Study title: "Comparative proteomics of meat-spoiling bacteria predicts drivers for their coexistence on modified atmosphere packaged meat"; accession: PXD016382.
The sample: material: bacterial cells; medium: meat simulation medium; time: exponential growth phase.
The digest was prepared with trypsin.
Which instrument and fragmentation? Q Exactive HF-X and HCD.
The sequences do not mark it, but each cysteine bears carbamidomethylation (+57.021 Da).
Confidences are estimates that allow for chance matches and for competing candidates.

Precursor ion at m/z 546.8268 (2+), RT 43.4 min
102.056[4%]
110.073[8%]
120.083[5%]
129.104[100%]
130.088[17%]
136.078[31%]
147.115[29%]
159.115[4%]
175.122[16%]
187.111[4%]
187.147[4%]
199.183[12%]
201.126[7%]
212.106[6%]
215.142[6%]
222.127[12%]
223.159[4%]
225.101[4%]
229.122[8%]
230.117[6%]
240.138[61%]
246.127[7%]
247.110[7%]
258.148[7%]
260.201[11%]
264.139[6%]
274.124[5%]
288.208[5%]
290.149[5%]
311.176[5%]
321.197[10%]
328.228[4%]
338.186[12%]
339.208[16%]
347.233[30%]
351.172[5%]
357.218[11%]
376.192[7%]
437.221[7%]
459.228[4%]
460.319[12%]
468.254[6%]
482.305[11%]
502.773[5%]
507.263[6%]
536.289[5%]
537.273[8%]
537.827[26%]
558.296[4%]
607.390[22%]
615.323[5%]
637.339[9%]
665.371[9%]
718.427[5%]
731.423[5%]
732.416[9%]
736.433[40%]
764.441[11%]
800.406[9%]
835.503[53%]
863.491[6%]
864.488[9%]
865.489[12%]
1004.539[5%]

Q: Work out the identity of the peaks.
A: y1 +K 147.115; y2 +L 260.201; y3 +S 347.233; y4 +I 460.319; y5 +F 607.390; y6 +E 736.433; y7 +V 835.503; y8++ +K 482.305; b2 +EK 258.148; b3 +V 357.218; y1-H2O 129.104; y1-NH3 130.088; y6-H2O 718.427; b2-H2O 240.138; b3-H2O 339.208; b4-H2O 468.254; b5-H2O 615.323; a1 102.056; internal IS 201.126; internal VE 229.122; internal VEF 376.192; Imm-F 120.083

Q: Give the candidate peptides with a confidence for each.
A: EKVEFISLK
Assignment confidence: 99%

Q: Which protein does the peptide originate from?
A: Resolvase (CKN69_13260, A0A2R8A4U3, Carnobacterium divergens), residues 83 to 91 (other genes whose proteins hold it: 1).

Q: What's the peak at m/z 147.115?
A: m/z 147.115 represents y1, namely the last residue (K), charge 1+.